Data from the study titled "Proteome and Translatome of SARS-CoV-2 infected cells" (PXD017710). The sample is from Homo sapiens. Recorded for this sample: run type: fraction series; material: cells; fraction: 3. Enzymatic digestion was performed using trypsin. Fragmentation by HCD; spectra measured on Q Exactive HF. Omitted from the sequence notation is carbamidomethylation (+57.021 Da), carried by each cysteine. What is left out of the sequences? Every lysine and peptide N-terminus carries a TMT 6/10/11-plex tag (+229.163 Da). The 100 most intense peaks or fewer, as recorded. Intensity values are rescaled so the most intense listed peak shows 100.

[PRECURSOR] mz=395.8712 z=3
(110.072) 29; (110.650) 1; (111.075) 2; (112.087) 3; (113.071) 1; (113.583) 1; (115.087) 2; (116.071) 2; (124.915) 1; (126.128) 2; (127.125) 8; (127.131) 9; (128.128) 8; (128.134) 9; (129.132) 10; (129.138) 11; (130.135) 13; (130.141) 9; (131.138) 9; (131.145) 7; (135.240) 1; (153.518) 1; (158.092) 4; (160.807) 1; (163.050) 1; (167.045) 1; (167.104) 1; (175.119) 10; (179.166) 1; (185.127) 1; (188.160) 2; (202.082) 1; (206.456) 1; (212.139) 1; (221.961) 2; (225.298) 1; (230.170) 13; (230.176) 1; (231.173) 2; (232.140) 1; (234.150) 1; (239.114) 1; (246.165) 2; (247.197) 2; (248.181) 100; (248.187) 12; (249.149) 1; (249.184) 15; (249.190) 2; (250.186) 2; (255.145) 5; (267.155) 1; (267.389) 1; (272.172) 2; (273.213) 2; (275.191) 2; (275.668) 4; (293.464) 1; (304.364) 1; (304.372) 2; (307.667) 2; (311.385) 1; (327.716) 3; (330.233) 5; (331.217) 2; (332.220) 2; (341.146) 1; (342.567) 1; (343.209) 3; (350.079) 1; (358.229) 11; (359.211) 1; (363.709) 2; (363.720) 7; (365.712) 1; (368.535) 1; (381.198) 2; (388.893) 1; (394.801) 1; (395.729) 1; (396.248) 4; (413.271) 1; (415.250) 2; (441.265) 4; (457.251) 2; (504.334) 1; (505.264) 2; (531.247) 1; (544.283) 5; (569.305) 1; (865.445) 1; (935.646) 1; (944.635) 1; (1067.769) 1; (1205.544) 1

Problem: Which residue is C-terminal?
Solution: Arginine, R.

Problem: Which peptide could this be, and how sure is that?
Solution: QM(ox)HSNAPR
Conf.: high, 99%

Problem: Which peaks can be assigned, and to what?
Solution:
175.12,y1
272.17,y2
343.21,y3
457.25,y4
544.28,y5
358.23,b1
505.26,b2
158.09,y1-NH3
255.15,y2-NH3
441.27,b2-CH4SO
330.23,a1
110.07,H immonium
112.09,R-NH3 immonium
230.17,cleaved tag
126.13,reporter ion
127.13,reporter ion
127.13,reporter ion
128.13,reporter ion
128.13,reporter ion
129.13,reporter ion
129.14,reporter ion
130.14,reporter ion
130.14,reporter ion
131.14,reporter ion
131.15,reporter ion
111.08,H immonium isotope
231.17,cleaved tag isotope

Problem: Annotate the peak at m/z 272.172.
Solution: The ion observed at m/z 272.172 is y2. It represents the last 2 residues (PR), charge 1+.